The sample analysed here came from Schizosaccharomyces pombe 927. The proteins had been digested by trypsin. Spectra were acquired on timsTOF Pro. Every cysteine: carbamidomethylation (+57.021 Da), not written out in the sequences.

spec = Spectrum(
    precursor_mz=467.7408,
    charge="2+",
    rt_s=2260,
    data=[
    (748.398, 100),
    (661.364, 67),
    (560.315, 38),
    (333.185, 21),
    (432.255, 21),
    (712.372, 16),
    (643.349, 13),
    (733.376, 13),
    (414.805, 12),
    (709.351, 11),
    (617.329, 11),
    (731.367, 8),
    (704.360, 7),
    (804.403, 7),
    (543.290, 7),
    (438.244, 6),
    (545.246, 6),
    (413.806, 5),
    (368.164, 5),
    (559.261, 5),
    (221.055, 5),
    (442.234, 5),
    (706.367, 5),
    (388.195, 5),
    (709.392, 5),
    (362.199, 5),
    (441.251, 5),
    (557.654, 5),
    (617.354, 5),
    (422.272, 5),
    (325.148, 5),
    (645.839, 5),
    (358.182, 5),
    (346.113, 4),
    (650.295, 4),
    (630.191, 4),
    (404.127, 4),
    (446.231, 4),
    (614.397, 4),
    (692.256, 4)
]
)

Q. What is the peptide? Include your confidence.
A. WSTQVGTR
Chance of being right: 99%

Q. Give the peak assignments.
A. 333.19 [y3] | 432.26 [y4] | 543.29 [y5-NH3] | 560.32 [y5] | 643.35 [y6-H2O] | 661.36 [y6] | 731.37 [y7-NH3] | 748.40 [y7]

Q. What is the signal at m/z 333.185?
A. The signal at m/z 333.185 is annotated y3: the last 3 residues (GTR), charge 1+.